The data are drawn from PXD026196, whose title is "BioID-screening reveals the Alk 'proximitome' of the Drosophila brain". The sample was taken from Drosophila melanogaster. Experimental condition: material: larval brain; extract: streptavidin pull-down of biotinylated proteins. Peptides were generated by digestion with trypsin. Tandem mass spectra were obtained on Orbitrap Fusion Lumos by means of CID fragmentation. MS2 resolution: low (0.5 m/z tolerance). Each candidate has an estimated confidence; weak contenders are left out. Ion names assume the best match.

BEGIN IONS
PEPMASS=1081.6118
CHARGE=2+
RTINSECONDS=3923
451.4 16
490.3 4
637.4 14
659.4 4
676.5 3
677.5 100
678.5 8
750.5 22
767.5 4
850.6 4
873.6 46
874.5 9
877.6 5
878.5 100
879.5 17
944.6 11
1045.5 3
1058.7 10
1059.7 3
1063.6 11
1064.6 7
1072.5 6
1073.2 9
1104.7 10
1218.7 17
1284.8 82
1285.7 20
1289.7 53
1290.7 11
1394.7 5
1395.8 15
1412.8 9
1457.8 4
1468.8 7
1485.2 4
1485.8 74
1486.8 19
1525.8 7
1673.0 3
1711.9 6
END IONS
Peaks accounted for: 451.4 y1 +K[TMTpro] | 677.5 y3 +PE | 873.6 y5 +PV | 944.6 y6 +A | 1058.7 y7 +N | 1284.8 y9 +PE | 1412.8 y10 +Q | 1525.8 y11 +L | 1673.0 y12 +F | 490.3 b2 +[TMTpro]-GQ | 637.4 b3 +F | 750.5 b4 +L | 878.5 b5 +Q | 1104.7 b7 +PE | 1218.7 b8 +N | 1289.7 b9 +A | 1485.8 b11 +PV | 1711.9 b13 +PE | 659.4 y3-H2O | 1394.7 y10-H2O | 1395.8 y10-NH3 | 1468.8 b11-NH3 | 850.6 a5 | 1457.8 a11 | 1072.5 parent-H2O++ | 678.5 y3 isotope | 874.5 y5 isotope | 879.5 b5 isotope | 1059.7 y7 isotope | 1285.7 y9 isotope | 1290.7 b9 isotope | 1486.8 b11 isotope
Shortlist:
- [TMTpro]-GQFLQPENAPVPEK[TMTpro]: confident
PTMs: a TMTpro tag on the N-terminus and a TMTpro tag on K14
Backbone bonds with an ion: 9 of 13
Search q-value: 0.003
Neutral mass: 2161.209 Da